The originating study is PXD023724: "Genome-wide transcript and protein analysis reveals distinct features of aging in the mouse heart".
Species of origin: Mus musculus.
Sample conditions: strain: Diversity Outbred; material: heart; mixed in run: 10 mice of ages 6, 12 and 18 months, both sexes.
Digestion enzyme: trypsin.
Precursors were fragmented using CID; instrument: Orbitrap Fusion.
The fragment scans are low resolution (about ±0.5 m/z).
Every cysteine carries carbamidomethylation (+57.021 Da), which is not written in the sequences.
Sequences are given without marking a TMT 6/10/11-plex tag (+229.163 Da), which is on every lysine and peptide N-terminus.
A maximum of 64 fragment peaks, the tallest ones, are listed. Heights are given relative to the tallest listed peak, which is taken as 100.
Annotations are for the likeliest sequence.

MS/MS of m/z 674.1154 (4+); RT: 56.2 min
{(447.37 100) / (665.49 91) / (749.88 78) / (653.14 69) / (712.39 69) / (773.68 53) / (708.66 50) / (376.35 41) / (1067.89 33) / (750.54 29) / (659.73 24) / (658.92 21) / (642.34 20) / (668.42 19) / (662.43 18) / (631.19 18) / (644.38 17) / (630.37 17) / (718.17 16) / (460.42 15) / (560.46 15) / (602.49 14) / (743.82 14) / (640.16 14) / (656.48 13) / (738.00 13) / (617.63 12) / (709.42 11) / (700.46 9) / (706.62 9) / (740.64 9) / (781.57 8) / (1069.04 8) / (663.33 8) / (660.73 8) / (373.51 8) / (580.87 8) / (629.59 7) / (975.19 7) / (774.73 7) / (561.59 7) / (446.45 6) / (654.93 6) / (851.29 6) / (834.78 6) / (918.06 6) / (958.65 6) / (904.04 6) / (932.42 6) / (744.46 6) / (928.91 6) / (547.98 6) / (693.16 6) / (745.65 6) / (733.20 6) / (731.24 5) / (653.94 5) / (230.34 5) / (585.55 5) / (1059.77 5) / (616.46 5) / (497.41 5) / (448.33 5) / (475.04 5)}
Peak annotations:
373.51: y5^2
376.35: y1
447.37: y2
448.33: y2 iso1
497.41: y7^2
547.98: y8^2
560.46: y3
561.59: y3 iso1
617.63: y4
630.37: b10^2
640.16: y10^2
644.38: b4
708.66: b11^2
718.17: y11^2
918.06: y15^2
975.19: b16^2
1067.89: b18^2
Best candidate: TITVSQDEGVRPSTTM[Oxidation]QGLAK (firm)
Monoisotopic mass: 2692.4471 Da
Precursor mass error: -5.4 ppm
Intensity explained: 31%
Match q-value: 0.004
Observed mass: 2692.432 Da